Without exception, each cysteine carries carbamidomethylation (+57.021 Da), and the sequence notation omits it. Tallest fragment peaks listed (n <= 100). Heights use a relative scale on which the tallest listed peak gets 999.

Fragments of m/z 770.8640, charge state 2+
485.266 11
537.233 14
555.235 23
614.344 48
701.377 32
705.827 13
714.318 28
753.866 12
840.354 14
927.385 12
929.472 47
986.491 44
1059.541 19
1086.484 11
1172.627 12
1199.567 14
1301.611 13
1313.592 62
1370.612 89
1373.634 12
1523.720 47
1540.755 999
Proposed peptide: IGGPDDGPMSPEQIK
Estimated confidence: 99%
Could also be: -
Mods: none
Share of listed intensity explained: 26%
Cleavages seen: 7 of 14
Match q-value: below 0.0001
From protein: Uncharacterized protein (PDIGIT_LOCUS2199, A0A9W4U3C0)
Location: 346-360
Protein's organism: Periconia digitata
Observed mass: 1539.713 Da
Order not shown by the fragments: P4-D6, P8-M9, P11-K15
Assigned peaks: 614.344 y5, 701.377 y6, 929.472 y8, 986.491 y9, 1313.592 y12, 1370.612 y13, 714.318 y14²⁺, 555.235 b6, 840.354 b9, 927.385 b10, 537.233 b6-H2O

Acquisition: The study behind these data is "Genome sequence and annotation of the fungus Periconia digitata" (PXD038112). Organism of origin: Periconia digitata. Sample conditions: strain: Y3 (CNCM I-4278); material: mycelium. Cleaved with trypsin. Instrument of acquisition: timsTOF Pro.